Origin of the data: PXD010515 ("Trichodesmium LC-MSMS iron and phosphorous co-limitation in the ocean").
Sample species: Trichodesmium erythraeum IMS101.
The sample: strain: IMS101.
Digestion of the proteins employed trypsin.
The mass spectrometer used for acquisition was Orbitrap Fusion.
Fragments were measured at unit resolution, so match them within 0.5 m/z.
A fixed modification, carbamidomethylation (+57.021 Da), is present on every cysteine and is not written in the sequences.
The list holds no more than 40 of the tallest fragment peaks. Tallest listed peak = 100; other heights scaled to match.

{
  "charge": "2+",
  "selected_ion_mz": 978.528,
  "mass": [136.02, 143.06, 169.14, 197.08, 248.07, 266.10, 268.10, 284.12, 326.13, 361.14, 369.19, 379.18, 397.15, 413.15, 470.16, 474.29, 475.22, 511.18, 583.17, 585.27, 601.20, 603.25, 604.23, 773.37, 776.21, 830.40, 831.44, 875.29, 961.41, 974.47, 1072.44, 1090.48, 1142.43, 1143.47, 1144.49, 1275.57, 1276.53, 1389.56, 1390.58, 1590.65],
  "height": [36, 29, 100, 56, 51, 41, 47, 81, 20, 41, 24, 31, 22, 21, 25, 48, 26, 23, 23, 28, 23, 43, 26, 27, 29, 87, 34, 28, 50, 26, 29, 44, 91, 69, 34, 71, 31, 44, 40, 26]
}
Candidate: GIPVSLNGQEMGGIELITK 99%
Modified residues: none | Chemical formula: C85H146N22O28S | Bonds covered: 11 of 18 | Observed mass: 1955.041 Da | Order not shown by the fragments: G1-P3, V4-L6, G8-Q9, G13-I14, T18-K19
Assignments: 248.07 = y2, 361.14 = y3, 474.29 = y4, 603.25 = y5, 773.37 = y7, 830.40 = y8, 961.41 = y9, 1090.48 = y10, 1275.57 = y12, 1389.56 = y13, 268.10 = b3, 585.27 = y5-H2O, 1072.44 = y10-H2O, 143.06 = a2, 601.20 = y11-H2O²⁺ or y11-NH3²⁺, 831.44 = y8 isotope, 1276.53 = y12 isotope, 1390.58 = y13 isotope